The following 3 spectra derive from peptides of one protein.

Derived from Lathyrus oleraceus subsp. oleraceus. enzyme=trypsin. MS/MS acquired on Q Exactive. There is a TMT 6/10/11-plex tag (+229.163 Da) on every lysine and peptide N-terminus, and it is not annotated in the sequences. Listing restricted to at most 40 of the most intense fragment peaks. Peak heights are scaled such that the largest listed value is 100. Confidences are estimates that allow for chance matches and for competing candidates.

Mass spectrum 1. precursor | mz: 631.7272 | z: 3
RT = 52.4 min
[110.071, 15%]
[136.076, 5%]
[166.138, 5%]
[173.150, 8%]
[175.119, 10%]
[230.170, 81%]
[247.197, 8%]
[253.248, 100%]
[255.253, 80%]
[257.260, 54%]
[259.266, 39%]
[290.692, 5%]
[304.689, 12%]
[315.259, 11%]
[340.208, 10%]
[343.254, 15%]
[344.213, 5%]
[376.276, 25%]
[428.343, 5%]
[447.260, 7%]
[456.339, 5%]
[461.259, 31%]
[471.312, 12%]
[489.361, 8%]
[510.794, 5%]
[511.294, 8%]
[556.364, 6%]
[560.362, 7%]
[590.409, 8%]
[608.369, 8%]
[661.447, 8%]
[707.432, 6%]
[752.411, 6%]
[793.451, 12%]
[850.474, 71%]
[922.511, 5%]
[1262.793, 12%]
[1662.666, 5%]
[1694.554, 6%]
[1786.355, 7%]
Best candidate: LQHANGAVVLATIK
Chance of being right: 0.99
Labelled peaks: {"tag ion": 230.17, "b6": 850.47, "b7(2+)": 461.26, "y1": 376.28, "immonium H": 110.07, "b1": 343.25, "b5": 793.45, "b3(2+)": 304.69, "b2": 471.31, "a1": 315.26, "b4(2+)": 340.21, "y2": 489.36, "y4": 661.45, "y3": 590.41, "b3": 608.37, "b8(2+)": 510.79}

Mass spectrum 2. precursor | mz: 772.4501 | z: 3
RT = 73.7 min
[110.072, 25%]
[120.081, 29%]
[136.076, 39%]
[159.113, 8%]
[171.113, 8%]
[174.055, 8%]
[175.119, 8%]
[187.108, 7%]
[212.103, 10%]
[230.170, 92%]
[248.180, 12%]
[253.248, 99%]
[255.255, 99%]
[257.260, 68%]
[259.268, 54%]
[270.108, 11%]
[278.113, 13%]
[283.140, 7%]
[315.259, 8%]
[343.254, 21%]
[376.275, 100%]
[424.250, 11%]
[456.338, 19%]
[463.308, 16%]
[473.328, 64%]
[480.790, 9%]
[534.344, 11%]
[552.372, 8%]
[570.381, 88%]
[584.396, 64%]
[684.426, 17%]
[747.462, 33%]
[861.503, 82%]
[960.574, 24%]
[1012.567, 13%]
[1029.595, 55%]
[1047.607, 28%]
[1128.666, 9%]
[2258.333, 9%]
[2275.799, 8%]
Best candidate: LLQYNVSVAESVVNPPK
Chance of being right: 0.99
Labelled peaks: {"y1": 376.28, "tag ion": 230.17, "y3": 570.38, "b5": 861.50, "y2": 473.33, "b3": 584.40, "b7-H2O": 1029.60, "immonium Y": 136.08, "b4": 747.46, "b7": 1047.61, "b6": 960.57, "b1": 343.25, "b2": 456.34, "y4": 684.43, "internal YN": 278.11, "internal NP": 212.10, "b8-H2O": 1128.67, "a1": 315.26, "y3-H2O": 552.37, "internal VS-CO": 159.11, "internal VA": 171.11, "internal VS": 187.11}

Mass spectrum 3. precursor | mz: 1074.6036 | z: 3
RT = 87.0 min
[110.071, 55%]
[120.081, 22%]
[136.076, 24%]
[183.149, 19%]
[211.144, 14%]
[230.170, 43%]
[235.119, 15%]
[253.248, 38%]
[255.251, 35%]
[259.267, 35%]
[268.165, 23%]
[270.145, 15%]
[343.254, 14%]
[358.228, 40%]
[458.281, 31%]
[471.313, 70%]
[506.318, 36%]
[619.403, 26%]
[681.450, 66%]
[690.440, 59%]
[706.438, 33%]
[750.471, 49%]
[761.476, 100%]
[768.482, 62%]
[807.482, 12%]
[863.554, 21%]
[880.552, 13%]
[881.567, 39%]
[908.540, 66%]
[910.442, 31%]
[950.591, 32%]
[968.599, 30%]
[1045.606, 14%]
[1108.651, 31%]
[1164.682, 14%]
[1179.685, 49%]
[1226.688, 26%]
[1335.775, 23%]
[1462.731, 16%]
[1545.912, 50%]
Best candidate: QLPISLSEEYSLSPLGVASLTTPHALLR
Chance of being right: 0.99
Labelled peaks: {"b2": 471.31, "b4": 681.45, "y8": 908.54, "b5": 768.48, "immonium H": 110.07, "y15": 1545.91, "y11": 1179.69, "b5-H2O": 750.47, "tag ion": 230.17, "b1": 358.23, "b6": 881.57, "y6": 706.44, "b7-H2O": 950.59, "y10": 1108.65, "b7": 968.60, "b9": 1226.69, "immonium Y": 136.08, "internal PLG": 268.17, "y13": 1335.78, "b6-H2O": 863.55, "internal LP-CO": 183.15, "internal PH": 235.12, "internal LP": 211.14, "y7": 807.48}
Probably mixed in: LYIAAFHMPPSSGSAPVNLEPFFESAGR (3+, m/z 1074.55): b2 506.32, b3 619.40, b4 690.44, b5 761.48, y8 910.44, b7 1045.61, y13 1462.73

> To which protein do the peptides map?
Beta-adaptin-like protein (KIW84_050802, A0A9D4WKR5, Pisum sativum).

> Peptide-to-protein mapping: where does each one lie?
LQHANGAVVLATIK (279-292), LLQYNVSVAESVVNPPK (558-574), QLPISLSEEYSLSPLGVASLTTPHALLR (751-778).

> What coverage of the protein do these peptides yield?
Covered residues: 59/854 (7%).